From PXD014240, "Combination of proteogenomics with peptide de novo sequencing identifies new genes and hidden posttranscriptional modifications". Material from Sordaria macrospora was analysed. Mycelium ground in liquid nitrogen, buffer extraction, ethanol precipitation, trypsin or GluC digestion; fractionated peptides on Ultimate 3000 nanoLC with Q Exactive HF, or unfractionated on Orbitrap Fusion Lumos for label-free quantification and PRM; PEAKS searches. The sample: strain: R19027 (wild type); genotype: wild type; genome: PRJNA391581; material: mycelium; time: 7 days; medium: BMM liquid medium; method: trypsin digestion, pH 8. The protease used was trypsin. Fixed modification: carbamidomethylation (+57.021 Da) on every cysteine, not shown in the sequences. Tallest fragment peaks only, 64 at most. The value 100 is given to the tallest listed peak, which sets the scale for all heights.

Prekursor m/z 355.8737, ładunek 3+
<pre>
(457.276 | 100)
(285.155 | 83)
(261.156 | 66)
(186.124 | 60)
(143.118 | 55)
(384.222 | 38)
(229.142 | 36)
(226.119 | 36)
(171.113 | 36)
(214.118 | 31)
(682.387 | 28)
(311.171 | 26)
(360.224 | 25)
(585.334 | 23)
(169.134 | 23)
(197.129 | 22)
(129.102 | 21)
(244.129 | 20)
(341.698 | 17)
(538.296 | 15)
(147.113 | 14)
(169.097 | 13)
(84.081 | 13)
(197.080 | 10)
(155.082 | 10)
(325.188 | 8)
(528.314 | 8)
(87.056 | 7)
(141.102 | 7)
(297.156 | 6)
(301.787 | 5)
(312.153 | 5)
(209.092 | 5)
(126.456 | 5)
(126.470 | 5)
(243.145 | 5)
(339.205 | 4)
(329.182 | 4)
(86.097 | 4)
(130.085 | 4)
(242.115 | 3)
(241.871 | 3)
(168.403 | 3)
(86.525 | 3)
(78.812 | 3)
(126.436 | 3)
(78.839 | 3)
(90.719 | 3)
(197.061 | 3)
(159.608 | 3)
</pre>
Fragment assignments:
147.11,y1
261.16,y2
360.22,y3
457.28,y4
229.14,y4 2+
528.31,y5
585.33,y6
682.39,y7
341.70,y7 2+
171.11,b2
285.16,b3
384.22,b4
538.30,b6
129.10,y1-H2O
130.09,y1-NH3
243.15,y2-H2O
244.13,y2-NH3
143.12,a2
141.10,int. AP-CO
155.08,int. PG
169.10,int. AP
169.13,int. VP-CO
186.12,int. VN-CO
197.13,int. VP
214.12,int. VN
226.12,int. PGA
311.17,int. NVP
325.19,int. VPGA
84.08,imm. K-NH3
87.06,imm. N
Peptide: AVNVPGAPVNK
Probability correct: 99%
PTMs: none
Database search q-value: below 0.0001
Protein match: DNA ligase (SMACR_00082, A0A8S8ZKB7)
Protein positions: 112-122
Precursor neutral mass: 1064.599 Da